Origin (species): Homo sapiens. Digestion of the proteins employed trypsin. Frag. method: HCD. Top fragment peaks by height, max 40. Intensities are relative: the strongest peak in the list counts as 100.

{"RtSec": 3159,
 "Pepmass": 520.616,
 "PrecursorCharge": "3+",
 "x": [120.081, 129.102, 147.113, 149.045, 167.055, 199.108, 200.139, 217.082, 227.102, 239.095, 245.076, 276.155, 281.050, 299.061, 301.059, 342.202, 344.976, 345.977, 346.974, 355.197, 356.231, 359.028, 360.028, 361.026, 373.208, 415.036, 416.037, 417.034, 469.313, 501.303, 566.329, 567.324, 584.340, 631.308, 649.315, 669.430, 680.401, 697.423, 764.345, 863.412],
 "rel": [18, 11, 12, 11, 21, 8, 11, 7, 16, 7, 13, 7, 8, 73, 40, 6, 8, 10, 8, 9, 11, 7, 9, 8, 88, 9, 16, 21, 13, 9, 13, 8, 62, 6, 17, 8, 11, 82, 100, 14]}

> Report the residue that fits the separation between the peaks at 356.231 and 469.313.
Spacing 113.082 -> leucine or isoleucine (L/I), residue mass 113.084.

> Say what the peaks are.
147.113 y(1); 276.155 y(2); 373.208 y(3); 649.315 y(5); 764.345 y(6); 863.412 y(7); 356.231 b(3); 469.313 b(4); 584.340 b(5); 697.423 b(6); 129.102 y(1)-H2O; 355.197 y(3)-H2O; 631.308 y(5)-H2O; 566.329 b(5)-H2O; 680.401 b(6)-NH3; 669.430 a(6); 199.108 int PE-CO; 217.082 int N[Deamidated]E-CO; 227.102 int PE; 245.076 int N[Deamidated]E; 342.202 int ILD; 120.081 F immonium

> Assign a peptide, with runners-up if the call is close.
1. KNILDLVN[Deamidated]EFPEK | almost certain, 99%